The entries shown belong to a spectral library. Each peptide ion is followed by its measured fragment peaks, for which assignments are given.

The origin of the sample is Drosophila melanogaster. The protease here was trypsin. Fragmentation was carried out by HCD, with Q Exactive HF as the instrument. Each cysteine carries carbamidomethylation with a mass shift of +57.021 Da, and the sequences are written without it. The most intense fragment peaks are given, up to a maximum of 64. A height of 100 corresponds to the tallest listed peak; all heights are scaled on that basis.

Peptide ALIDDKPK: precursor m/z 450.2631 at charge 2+
(64.808, 1.2%)
(70.066, 5.9%) immonium P
(72.081, 3.8%)
(84.045, 4.0%)
(84.081, 11.3%) immonium K-NH3
(86.097, 100.0%) immonium L/I
(88.040, 1.9%) immonium D
(98.985, 1.8%)
(101.071, 1.3%)
(110.072, 10.5%)
(120.081, 9.8%)
(126.170, 1.2%)
(127.051, 1.2%)
(129.103, 27.5%) y1-H2O
(130.066, 1.3%)
(130.087, 6.2%) y1-NH3
(132.080, 3.5%)
(136.076, 2.1%)
(141.102, 2.0%)
(143.118, 3.8%)
(145.061, 1.9%)
(147.113, 8.6%) y1
(156.077, 1.3%)
(157.134, 82.8%) a2
(159.092, 7.8%)
(165.103, 1.2%)
(170.060, 4.7%)
(173.056, 4.6%)
(175.119, 4.7%)
(185.129, 27.3%) b2
(199.181, 9.5%)
(201.124, 1.7%) int. ID-CO
(226.119, 5.0%)
(226.155, 6.5%) y2-H2O
(229.119, 1.9%) int. ID
(230.077, 5.3%)
(244.133, 8.4%)
(244.165, 18.7%) y2
(276.137, 1.6%)
(285.009, 1.4%)
(288.203, 5.4%)
(294.149, 3.3%)
(301.187, 4.0%)
(304.162, 3.8%)
(323.136, 3.4%)
(331.203, 1.6%)
(341.147, 1.5%)
(344.148, 3.6%)
(355.070, 7.3%)
(358.202, 8.7%) y6(2+)
(359.155, 2.2%) int. DDK
(372.262, 7.6%) y3
(395.196, 2.1%)
(405.226, 1.8%)
(406.221, 1.3%)
(414.745, 1.5%) y7(2+)
(472.241, 1.5%) int. IDDK
(487.289, 12.6%) y4
(494.259, 5.6%)
(558.260, 5.6%)
(602.314, 28.9%) y5
(619.305, 1.6%)
(712.369, 1.3%)
(715.398, 22.3%) y6
Confidence: 99%

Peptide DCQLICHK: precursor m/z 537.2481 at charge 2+
(84.045, 24.3%) immonium Q-NH3
(84.081, 33.5%) immonium K-NH3
(86.097, 37.8%) immonium L/I
(88.040, 20.6%) a1
(101.071, 48.2%) immonium Q
(110.072, 35.2%) immonium H
(120.081, 46.4%)
(129.103, 35.5%) y1-H2O
(130.086, 26.4%) y1-NH3
(133.043, 17.0%) immonium C(cam)
(133.061, 100.0%)
(136.076, 22.8%)
(147.113, 43.9%) y1
(149.045, 15.8%)
(159.076, 19.7%)
(167.055, 19.4%)
(170.092, 16.4%)
(175.120, 38.8%)
(181.061, 20.3%)
(198.087, 17.7%)
(215.138, 7.8%)
(217.097, 9.1%)
(219.525, 57.6%)
(221.128, 8.5%)
(235.107, 17.2%)
(240.097, 8.5%)
(248.070, 19.0%) a2
(251.151, 21.6%)
(259.038, 17.1%)
(260.195, 8.7%)
(262.085, 8.5%)
(263.101, 17.6%)
(266.161, 20.4%) y2-H2O
(276.065, 62.0%) b2
(281.051, 19.9%)
(284.172, 40.0%) y2
(294.182, 25.5%)
(298.096, 19.1%)
(299.061, 76.3%)
(301.060, 7.0%)
(313.114, 14.3%)
(334.139, 7.3%)
(340.147, 16.5%)
(345.976, 6.9%)
(359.030, 14.6%)
(391.207, 7.7%) y6-NH3(2+)
(404.123, 39.0%) b3
(415.038, 16.3%)
(416.036, 18.4%)
(436.240, 8.9%)
(444.203, 62.0%) y3
(458.719, 14.9%)
(479.731, 15.9%) y7(2+)
(517.204, 8.5%) b4
(557.284, 49.0%) y4
(599.304, 23.8%)
(659.360, 17.2%)
(670.368, 54.1%) y5
(712.386, 16.7%)
(781.404, 37.7%) y6-NH3
(798.422, 23.0%) y6
(810.373, 7.1%)
(813.434, 17.5%)
(823.355, 8.8%)
Confidence: 99%

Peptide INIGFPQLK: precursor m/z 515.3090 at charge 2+
(72.082, 8.3%)
(84.045, 2.6%) immonium Q-NH3
(84.081, 7.0%) immonium K-NH3
(86.097, 100.0%) immonium L/I
(87.056, 2.9%) immonium N
(88.040, 1.9%)
(101.072, 3.2%) immonium Q
(101.108, 2.0%) immonium K
(102.055, 2.1%)
(110.072, 11.3%)
(115.087, 2.3%)
(118.601, 2.3%)
(120.081, 21.1%) immonium F
(124.087, 3.8%)
(126.256, 2.0%)
(126.300, 1.9%)
(129.103, 9.6%) y1-H2O
(130.065, 6.8%)
(130.086, 4.1%) y1-NH3
(136.076, 17.4%)
(147.113, 3.4%) y1
(154.317, 2.0%)
(159.091, 6.5%)
(162.092, 3.0%)
(173.128, 6.4%)
(175.119, 6.1%)
(183.113, 7.0%)
(185.130, 2.2%)
(187.143, 2.1%)
(197.128, 2.1%)
(200.140, 14.6%) a2
(201.124, 3.7%)
(211.108, 4.0%) b2-NH3
(215.140, 2.4%)
(226.118, 14.5%) int. PQ
(228.134, 41.6%) b2
(239.211, 7.9%)
(245.128, 3.8%) int. FP
(260.197, 2.2%) y2
(267.146, 2.5%)
(273.125, 2.1%)
(274.369, 2.8%)
(302.772, 2.8%)
(331.667, 2.6%)
(339.202, 8.1%) int. PQL
(354.240, 3.2%)
(387.205, 3.2%)
(402.723, 2.1%)
(422.261, 3.1%)
(422.322, 2.4%)
(485.308, 38.4%) y4
(543.297, 2.9%)
(579.292, 2.2%)
(593.344, 2.5%)
(606.331, 2.5%)
(632.377, 6.9%) y5
(653.314, 2.5%)
(676.338, 10.8%)
(689.398, 24.8%) y6
(735.373, 2.5%)
(758.435, 2.9%)
(802.477, 9.7%) y7
(803.494, 2.3%)
(916.527, 3.6%) y8
Confidence: 99%

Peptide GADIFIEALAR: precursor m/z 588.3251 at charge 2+
(84.081, 3.2%)
(86.097, 63.6%) immonium L/I
(88.861, 2.0%)
(91.050, 2.2%)
(93.513, 2.0%)
(93.536, 1.9%)
(101.072, 16.7%) a2
(102.056, 2.5%) immonium E
(110.072, 3.6%)
(119.817, 1.9%)
(119.837, 1.8%)
(120.081, 21.9%) immonium F
(126.216, 2.5%)
(129.066, 21.3%) b2
(129.103, 7.9%)
(130.087, 3.0%)
(136.076, 4.1%)
(143.118, 3.4%)
(147.113, 4.4%)
(158.093, 3.5%) y1-NH3
(169.134, 3.2%)
(171.113, 2.8%)
(172.110, 2.8%)
(175.119, 14.8%) y1
(185.130, 1.9%) int. AL
(187.108, 2.3%)
(187.145, 2.2%)
(197.128, 2.7%)
(200.139, 4.3%)
(201.124, 28.9%) int. DI-CO
(217.137, 3.4%)
(218.707, 51.1%)
(228.135, 4.7%)
(229.119, 2.9%) int. DI
(233.165, 15.6%) int. IF-CO
(244.093, 60.6%) b3
(244.118, 3.5%)
(246.156, 10.4%) y2
(261.160, 13.4%) int. IF
(271.793, 2.2%)
(274.281, 2.4%)
(312.155, 2.4%)
(314.170, 1.9%) int. IEA
(327.206, 1.9%)
(329.182, 19.2%) a4
(341.220, 7.2%)
(345.158, 1.9%)
(346.139, 4.3%)
(357.177, 10.9%) b4
(359.240, 3.4%) y3
(362.732, 1.8%)
(391.161, 10.3%)
(428.145, 2.2%)
(430.279, 25.4%) y4
(476.251, 3.6%) a5
(504.242, 4.0%) b5
(559.226, 3.4%)
(559.319, 42.9%) y5
(616.795, 2.4%)
(672.404, 60.1%) y6
(802.441, 3.3%) y7-NH3
(819.473, 100.0%) y7
(932.549, 10.0%) y8
(1047.574, 2.8%) y9
Confidence: 99%

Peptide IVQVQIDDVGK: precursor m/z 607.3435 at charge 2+
(84.045, 16.8%) immonium Q-NH3
(84.081, 17.2%) immonium K-NH3
(86.097, 100.0%) immonium L/I
(101.071, 25.9%) immonium Q
(110.072, 28.2%)
(112.087, 4.3%)
(118.605, 3.9%)
(120.081, 18.2%)
(129.102, 17.3%) y1-H2O
(130.086, 11.8%) y1-NH3
(136.076, 20.5%)
(141.102, 3.9%)
(143.081, 5.3%)
(143.118, 6.7%)
(147.112, 15.0%) y1
(158.092, 4.6%)
(171.113, 6.5%)
(175.119, 73.4%)
(183.113, 11.4%)
(185.165, 41.5%) a2
(197.128, 4.2%)
(200.139, 11.6%)
(213.086, 4.1%)
(213.159, 18.6%) b2
(215.138, 5.2%)
(228.134, 16.4%)
(233.093, 10.2%)
(239.093, 4.5%)
(247.107, 5.2%)
(248.159, 3.9%)
(249.163, 4.2%)
(262.085, 4.9%)
(265.117, 14.8%)
(273.118, 5.4%)
(274.368, 5.1%)
(293.112, 6.0%)
(302.758, 9.9%)
(303.202, 6.6%) y3
(321.155, 5.0%)
(339.165, 5.4%)
(341.218, 6.2%) b3
(361.198, 22.4%)
(375.115, 4.9%)
(377.115, 10.1%)
(394.123, 4.6%)
(395.119, 11.7%)
(420.071, 6.2%)
(420.183, 28.3%)
(438.172, 4.2%)
(490.239, 5.4%)
(492.258, 11.8%) y9-H2O(2+)
(533.255, 13.1%) y5
(537.240, 13.7%)
(543.309, 5.0%)
(590.300, 5.6%)
(591.291, 43.1%)
(592.286, 5.5%)
(646.337, 13.1%) y6
(704.370, 18.4%)
(757.374, 6.5%) y7-NH3
(774.396, 11.5%) y7
(873.456, 17.4%)
(984.502, 6.7%) y9-NH3
(1001.522, 11.6%) y9
Confidence: 99%

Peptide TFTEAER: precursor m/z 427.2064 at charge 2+
(59.607, 5.0%)
(59.611, 4.1%)
(59.621, 3.5%)
(59.625, 5.3%)
(59.673, 2.2%)
(59.687, 2.9%)
(60.045, 2.4%)
(62.065, 3.6%)
(62.079, 2.6%)
(62.083, 4.7%)
(64.650, 2.1%)
(64.697, 3.7%)
(67.475, 2.1%)
(67.479, 2.2%)
(70.066, 11.4%)
(70.440, 2.0%)
(72.082, 7.9%)
(74.061, 17.0%) a1
(84.045, 9.7%) immonium E-H2O
(84.081, 9.6%)
(86.097, 30.5%)
(101.071, 18.6%)
(102.055, 5.6%) immonium E
(110.072, 15.7%)
(120.081, 30.8%) immonium F
(129.102, 9.8%)
(130.086, 6.9%)
(131.081, 5.0%)
(143.118, 6.4%)
(147.113, 10.6%)
(157.134, 20.2%)
(158.093, 2.3%) y1-NH3
(159.076, 4.5%)
(175.119, 18.9%) y1
(176.107, 4.5%)
(177.103, 5.8%)
(197.129, 2.4%)
(216.097, 2.3%)
(220.132, 14.8%)
(220.159, 3.9%)
(221.129, 100.0%) a2
(249.123, 11.9%) b2
(250.122, 2.2%)
(258.145, 2.6%)
(287.134, 2.1%) y2-NH3
(304.162, 2.3%) y2
(334.677, 6.8%)
(342.687, 8.4%)
(367.167, 2.0%)
(367.676, 5.7%) y6-H2O(2+)
(375.198, 16.6%) y3
(387.677, 2.6%)
(397.183, 2.0%)
(402.244, 2.1%)
(405.693, 6.7%)
(433.219, 2.0%)
(442.225, 8.0%)
(486.228, 2.3%) y4-H2O
(498.766, 2.2%)
(504.241, 11.0%) y4
(531.292, 3.8%)
(547.310, 2.5%)
(605.290, 41.8%) y5
(615.266, 2.5%)
Confidence: 99%